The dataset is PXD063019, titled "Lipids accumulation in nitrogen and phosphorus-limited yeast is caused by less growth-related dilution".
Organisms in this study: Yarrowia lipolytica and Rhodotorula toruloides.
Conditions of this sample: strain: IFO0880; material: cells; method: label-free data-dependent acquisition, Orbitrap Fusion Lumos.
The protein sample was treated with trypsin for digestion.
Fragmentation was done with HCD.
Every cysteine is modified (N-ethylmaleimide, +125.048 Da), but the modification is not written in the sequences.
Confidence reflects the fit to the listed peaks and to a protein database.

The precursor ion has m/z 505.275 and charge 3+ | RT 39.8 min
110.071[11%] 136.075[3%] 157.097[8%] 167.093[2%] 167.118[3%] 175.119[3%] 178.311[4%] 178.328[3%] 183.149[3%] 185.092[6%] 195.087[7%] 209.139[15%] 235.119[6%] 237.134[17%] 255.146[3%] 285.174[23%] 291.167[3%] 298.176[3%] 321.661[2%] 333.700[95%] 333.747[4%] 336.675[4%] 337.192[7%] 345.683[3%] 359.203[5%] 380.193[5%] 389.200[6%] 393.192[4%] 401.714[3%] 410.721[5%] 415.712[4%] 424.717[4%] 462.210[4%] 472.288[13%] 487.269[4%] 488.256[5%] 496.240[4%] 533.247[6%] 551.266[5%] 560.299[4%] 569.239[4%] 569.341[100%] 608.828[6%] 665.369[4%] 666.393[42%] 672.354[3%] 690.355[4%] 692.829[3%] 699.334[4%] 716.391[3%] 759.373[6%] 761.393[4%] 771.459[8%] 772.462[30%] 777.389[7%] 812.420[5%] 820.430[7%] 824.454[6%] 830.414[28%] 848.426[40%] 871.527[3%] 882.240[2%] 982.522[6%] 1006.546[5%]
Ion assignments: 569.341 is y_5, 333.700 is y_6(2+), 666.393 is y_6, 848.426 is b_9, 830.414 is b_9-H2O, 285.174 is y_5(2+), 472.288 is y_4, 110.071 is imm. H, 157.097 is a_2, 777.389 is b_8, 820.430 is a_9, 982.522 is y_10, 824.454 is y_8, 235.119 is internal-PH, 608.828 is y_12(2+), 389.200 is b_8(2+), 185.092 is b_2, 759.373 is b_8-H2O, 359.203 is y_3, 380.193 is b_8-H2O(2+), 665.369 is y_13(2+), 560.299 is y_11(2+), 690.355 is b_7, 415.712 is b_9-H2O(2+), 336.675 is b_7-H2O(2+), 424.717 is b_9(2+), 175.119 is y_1, 345.683 is b_7(2+), 298.176 is b_3, 255.146 is y_2-NH3
Sequence: SPLPHSASAPPLSPR, probability 99%
Explained intensity: 71%
Bonds covered: 11 of 14
Residues whose order the peaks leave open: S1-P2, S6-A7, S13-P14